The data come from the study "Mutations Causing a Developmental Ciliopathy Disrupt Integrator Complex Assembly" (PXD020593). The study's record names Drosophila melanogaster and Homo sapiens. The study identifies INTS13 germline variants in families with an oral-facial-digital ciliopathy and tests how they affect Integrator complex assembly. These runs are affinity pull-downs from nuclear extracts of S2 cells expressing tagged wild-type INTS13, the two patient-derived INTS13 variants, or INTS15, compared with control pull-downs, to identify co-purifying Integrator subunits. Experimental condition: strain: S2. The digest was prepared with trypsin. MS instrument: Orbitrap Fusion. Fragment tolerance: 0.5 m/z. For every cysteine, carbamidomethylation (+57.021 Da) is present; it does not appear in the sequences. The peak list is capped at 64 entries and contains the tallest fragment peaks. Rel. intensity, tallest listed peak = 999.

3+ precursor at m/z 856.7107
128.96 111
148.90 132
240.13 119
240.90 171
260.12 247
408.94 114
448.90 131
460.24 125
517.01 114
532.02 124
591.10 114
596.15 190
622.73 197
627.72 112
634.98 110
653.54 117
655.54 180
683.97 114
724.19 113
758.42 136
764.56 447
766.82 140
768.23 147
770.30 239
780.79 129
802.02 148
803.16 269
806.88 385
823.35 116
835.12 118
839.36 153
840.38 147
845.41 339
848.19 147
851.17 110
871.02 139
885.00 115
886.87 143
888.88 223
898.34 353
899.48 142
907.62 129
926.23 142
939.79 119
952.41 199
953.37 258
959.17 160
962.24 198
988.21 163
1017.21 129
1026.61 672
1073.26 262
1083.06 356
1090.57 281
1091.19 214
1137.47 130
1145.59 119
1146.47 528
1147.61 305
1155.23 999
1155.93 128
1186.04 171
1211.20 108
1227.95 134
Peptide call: MQQEEQDQEQDKEKDEFNAAK [near certain, 99%]
Bond coverage: 6 of 20
Observed mass: 2567.110 Da
What each peak is: y15++ = 898.34 | y16++ = 962.24 | y17++ = 1026.61 | y18++ = 1091.19 | y19++ = 1155.23 | b2 = 260.12 | b9 = 1146.47 | b9 M+1 = 1147.61